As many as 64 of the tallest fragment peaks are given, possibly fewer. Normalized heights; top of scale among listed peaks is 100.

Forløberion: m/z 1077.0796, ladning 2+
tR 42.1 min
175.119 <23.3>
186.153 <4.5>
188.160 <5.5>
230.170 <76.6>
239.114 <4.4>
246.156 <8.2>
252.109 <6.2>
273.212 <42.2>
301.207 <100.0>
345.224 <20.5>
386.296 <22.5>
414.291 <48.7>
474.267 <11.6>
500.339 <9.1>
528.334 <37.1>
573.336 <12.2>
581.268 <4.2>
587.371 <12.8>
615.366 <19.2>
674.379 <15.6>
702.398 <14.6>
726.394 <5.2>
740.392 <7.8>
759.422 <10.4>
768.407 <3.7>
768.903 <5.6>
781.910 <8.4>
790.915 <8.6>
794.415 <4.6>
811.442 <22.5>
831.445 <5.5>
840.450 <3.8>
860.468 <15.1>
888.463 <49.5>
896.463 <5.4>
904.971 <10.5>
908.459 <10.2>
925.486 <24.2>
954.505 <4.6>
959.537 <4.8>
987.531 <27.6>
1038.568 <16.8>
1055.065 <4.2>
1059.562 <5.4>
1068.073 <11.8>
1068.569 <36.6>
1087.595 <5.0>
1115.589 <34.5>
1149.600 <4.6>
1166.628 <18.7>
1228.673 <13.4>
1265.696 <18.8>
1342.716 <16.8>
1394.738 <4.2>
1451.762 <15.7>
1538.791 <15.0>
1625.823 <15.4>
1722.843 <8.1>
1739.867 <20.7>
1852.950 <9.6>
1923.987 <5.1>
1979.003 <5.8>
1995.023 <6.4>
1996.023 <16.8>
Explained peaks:
- 175.119: y1+
- 246.156: y2+
- 345.224: y3+
- 474.267: y4+
- 573.336: y5+
- 674.379: y6+
- 811.442: y7+
- 925.486: y8+
- 1038.568: y9+
- 1166.628: y10+
- 1265.696: y11+
- 1394.738: y12+
- 1451.762: y13+
- 1538.791: y14+
- 1625.823: y15+
- 1739.867: y16+
- 1852.950: y17+
- 301.207: b1+
- 414.291: b2+
- 528.334: b3+
- 615.366: b4+
- 702.398: b5+
- 759.422: b6+
- 888.463: b7+
- 987.531: b8+
- 1115.589: b9+
- 1228.673: b10+
- 1342.716: b11+
- 740.392: b12++
- 790.915: b13++
- 840.450: b14++
- 904.971: b15++
- 954.505: b16++
- 794.415: y7-NH3+
- 908.459: y8-NH3+
- 1149.600: y10-NH3+
- 1722.843: y16-NH3+
- 781.910: b13-H2O++
- 831.445: b14-H2O++
- 896.463: b15-NH3++
- 273.212: a1+
- 386.296: a2+
- 500.339: a3+
- 587.371: a4+
- 860.468: a7+
- 959.537: a8+
- 1087.595: a9+
- 1068.073: prec-H2O++
- 1068.569: prec-NH3++
- 239.114: int HT
- 252.109: int NH
- 230.170: whole tag
Peptide: (+229.16)-AINSSGEVQINHTVEVAR
Reliability: very high
Elemental formula: C88[13C]4H154N27[15N]O31 | Theoretical neutral mass: 2152.1439 Da | Precursor mass error: +0.3 ppm | Backbone bonds with an ion: 17 of 17 | Protein's organism: Drosophila melanogaster | Order not shown by the fragments: none

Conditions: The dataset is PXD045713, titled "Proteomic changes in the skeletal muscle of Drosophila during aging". Taxon: Drosophila melanogaster. Recorded for this sample: run type: fraction series; strain: w1118; material: thorax (skeletal muscle), male; mixed conditions: age 1 week and 8 weeks; fraction: 14. Digestion protease: trypsin. Instrument = Orbitrap Fusion; fragmentation = HCD.